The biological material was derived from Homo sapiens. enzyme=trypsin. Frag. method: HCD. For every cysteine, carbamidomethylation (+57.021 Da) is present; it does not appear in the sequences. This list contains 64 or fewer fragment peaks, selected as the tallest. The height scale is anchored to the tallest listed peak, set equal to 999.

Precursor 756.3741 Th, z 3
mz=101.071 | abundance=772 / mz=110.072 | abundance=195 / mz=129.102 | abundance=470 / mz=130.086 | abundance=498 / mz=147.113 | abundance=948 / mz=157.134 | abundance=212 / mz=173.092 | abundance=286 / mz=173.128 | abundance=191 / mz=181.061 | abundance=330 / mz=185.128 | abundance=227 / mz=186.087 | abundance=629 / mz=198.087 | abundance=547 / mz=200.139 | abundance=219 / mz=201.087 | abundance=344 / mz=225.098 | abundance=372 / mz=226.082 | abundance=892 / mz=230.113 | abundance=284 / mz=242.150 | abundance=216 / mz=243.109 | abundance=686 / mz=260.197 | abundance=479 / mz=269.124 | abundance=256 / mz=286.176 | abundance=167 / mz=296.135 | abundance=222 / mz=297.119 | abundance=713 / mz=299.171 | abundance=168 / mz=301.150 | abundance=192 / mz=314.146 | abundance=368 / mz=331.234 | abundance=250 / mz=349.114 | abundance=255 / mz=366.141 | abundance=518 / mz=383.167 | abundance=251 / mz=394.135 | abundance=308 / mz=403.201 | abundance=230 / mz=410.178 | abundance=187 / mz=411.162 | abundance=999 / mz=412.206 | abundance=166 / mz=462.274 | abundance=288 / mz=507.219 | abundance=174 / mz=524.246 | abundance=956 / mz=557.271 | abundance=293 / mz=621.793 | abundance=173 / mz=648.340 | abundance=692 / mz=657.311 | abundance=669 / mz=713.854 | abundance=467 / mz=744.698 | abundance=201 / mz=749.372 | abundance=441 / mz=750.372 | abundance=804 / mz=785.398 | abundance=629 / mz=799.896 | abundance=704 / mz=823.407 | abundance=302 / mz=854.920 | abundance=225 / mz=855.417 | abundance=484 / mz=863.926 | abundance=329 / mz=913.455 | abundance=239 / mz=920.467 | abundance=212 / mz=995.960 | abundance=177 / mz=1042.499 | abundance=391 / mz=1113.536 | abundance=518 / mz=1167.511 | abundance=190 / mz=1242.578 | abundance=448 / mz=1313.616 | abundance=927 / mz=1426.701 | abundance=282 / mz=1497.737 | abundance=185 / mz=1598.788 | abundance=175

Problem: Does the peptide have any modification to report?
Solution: Negative.

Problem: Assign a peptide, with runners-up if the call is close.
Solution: QNANLQTAIAEAEQHGEMALK
Posterior probability: 99%

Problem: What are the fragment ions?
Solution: y_1+ 147.11, y_2+ 260.20, y_3+ 331.23, y_4+ 462.27, y_6+ 648.34, y_7+ 785.40, y_8+ 913.46, y_9+ 1042.50, y_10+ 1113.54, y_10++ 557.27, y_11+ 1242.58, y_11++ 621.79, y_12+ 1313.62, y_12++ 657.31, y_13+ 1426.70, y_13++ 713.85, y_14+ 1497.74, y_14++ 749.37, y_15+ 1598.79, y_15++ 799.90, y_16++ 863.93, y_17++ 920.47, b_2+ 243.11, b_3+ 314.15, y_1-H2O+ 129.10, y_1-NH3+ 130.09, y_16-H2O++ 854.92, y_16-NH3++ 855.42, b_2-H2O+ 225.10, b_2-NH3+ 226.08, b_3-H2O+ 296.14, b_3-NH3+ 297.12, b_4-H2O+ 410.18, b_4-NH3+ 411.16, b_5-NH3+ 524.25, b_8-H2O+ 823.41, a_1+ 101.07, p-H2O+++ 750.37, internal AI-CO 157.13, internal TA 173.09, internal AI 185.13, internal NA 186.09, internal AE 201.09, internal QT 230.11, internal LQ 242.15, internal TAI 286.18, internal ANL 299.17, internal QTA 301.15, imm. H 110.07

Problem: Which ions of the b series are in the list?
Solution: b2 and b3.

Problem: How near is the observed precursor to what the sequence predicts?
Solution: The error is -0.3 ppm relative to the theoretical m/z of 756.3743.

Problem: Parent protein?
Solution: Keratin, type II cytoskeletal 3 (KRT3, P12035), residues 438 to 458.